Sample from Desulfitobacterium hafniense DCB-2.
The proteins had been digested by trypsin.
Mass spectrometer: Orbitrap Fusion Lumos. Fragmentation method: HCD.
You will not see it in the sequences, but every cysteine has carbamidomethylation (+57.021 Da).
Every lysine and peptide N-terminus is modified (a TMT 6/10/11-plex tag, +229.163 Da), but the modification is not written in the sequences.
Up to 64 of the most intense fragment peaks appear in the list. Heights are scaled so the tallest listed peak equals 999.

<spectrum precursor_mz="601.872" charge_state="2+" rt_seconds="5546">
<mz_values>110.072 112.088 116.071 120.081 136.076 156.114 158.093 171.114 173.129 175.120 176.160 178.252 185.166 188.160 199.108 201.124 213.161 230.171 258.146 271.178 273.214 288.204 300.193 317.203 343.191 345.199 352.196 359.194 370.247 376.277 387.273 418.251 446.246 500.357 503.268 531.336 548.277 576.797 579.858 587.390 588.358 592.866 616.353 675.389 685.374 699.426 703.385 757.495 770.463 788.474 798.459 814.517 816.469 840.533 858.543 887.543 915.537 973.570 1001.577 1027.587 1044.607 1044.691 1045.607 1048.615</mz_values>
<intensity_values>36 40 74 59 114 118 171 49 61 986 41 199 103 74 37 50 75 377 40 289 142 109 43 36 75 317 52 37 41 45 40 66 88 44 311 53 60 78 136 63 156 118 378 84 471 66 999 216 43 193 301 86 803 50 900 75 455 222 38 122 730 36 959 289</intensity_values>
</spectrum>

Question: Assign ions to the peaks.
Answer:
y1+ 175.120
y2+ 288.204
y3+ 387.273
y4+ 500.357
y5+ 587.390
y7+ 757.495
y8+ 858.543
b1+ 345.199
b2+ 446.246
b3+ 503.268
b4+ 616.353
b5+ 703.385
b6+ 816.469
b7+ 915.537
y1-NH3+ 158.093
y2-NH3+ 271.178
y3-NH3+ 370.247
y8-H2O+ 840.533
b5-H2O+ 685.374
b6-H2O+ 798.459
a1+ 317.203
a2+ 418.251
a4+ 588.358
a5+ 675.389
a6+ 788.474
a7+ 887.543
p-H2O++ 592.866
internal GL 171.114
internal LS-CO 173.129
internal LV-CO 185.166
internal LS 201.124
internal LV 213.161
internal GLS 258.146
internal SLV 300.193
internal TGLS 359.194
imm. R-NH3 112.088
whole tag 230.171

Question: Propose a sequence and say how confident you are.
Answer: DTGLSLVLR (99%)

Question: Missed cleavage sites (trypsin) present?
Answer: No, none.

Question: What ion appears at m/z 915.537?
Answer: Identity of m/z 915.537: b7+ - the first 7 residues (DTGLSLV), charge 1+.

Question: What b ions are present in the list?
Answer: b1, b2, b3, b4, b5, b6 and b7.